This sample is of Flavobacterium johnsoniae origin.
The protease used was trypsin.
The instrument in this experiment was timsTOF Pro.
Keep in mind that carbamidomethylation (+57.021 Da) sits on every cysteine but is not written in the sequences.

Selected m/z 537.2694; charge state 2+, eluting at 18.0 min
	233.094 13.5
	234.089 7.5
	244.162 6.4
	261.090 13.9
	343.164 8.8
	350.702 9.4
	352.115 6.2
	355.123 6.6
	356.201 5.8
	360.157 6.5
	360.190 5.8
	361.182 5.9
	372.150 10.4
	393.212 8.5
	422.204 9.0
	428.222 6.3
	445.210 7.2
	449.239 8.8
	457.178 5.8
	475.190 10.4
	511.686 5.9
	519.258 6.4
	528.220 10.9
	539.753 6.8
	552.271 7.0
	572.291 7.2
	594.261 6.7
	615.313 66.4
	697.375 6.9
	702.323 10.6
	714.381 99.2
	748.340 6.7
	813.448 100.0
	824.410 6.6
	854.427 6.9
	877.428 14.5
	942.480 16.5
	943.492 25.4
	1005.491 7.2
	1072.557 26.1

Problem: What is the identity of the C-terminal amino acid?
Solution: Lysine, i.e. K.

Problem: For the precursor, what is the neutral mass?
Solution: By the relation M = (m/z − 1.00728) × 2, M is 1072.524 Da.

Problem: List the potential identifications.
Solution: MEVVNEQPK (99%)

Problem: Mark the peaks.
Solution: a2 233.094, y2 244.162, b2 261.090, int. VNE 343.164, b3 360.157, int. NEQ 372.150, y5 615.313, b6 702.323, y6 714.381, y7 813.448, y8 942.480

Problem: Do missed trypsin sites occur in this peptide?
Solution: Missed sites: 0.

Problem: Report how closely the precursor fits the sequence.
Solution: Error +1.8 ppm vs. calculated m/z 537.2684.